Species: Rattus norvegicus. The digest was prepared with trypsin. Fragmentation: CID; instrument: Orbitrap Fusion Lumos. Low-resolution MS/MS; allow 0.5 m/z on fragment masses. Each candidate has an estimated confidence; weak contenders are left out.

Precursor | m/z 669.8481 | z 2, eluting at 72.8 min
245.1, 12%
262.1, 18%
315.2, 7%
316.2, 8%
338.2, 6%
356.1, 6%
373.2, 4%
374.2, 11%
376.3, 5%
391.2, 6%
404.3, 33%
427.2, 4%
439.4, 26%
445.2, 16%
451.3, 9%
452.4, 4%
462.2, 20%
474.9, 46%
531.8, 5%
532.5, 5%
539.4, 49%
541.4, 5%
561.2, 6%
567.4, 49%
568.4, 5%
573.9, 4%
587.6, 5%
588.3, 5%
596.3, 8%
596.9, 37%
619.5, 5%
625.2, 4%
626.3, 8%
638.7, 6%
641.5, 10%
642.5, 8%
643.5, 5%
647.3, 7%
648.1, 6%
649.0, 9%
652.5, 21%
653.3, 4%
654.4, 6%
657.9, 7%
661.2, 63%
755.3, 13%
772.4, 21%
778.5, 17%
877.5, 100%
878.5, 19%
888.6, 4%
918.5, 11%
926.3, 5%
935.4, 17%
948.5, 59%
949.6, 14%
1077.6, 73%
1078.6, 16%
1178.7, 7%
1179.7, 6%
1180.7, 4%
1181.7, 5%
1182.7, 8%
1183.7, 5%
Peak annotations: 262.1 = y2 +NE, 391.2 = y3 +E, 462.2 = y4 +A, 561.2 = y5 +V, 772.4 = y7 +PN, 935.4 = y8 +Y, 404.3 = b1 +(+304.21)-V, 567.4 = b2 +Y, 778.5 = b4 +PN, 877.5 = b5 +V, 948.5 = b6 +A, 1077.6 = b7 +E, 245.1 = y2-NH3, 373.2 = y3-H2O, 374.2 = y3-NH3, 445.2 = y4-NH3, 755.3 = y7-NH3, 918.5 = y8-NH3, 376.3 = a1, 539.4 = a2, 661.2 = parent-H2O^2+, 568.4 = b2 isotope, 878.5 = b5 isotope, 949.6 = b6 isotope, 1078.6 = b7 isotope
Likeliest peptide: (+304.21)-VYPNVAENE (confidence 0.99)
Modified residues: a TMTpro tag on the N-terminus | Monoisotopic mass: 1337.6788 Da | Mass error: +2.1 ppm | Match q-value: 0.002 | Species: Rattus norvegicus | Observed mass: 1337.682 Da | Termini: one end was not made by the enzyme | Order not fixed by the main ion series: P3-N4, N8-E9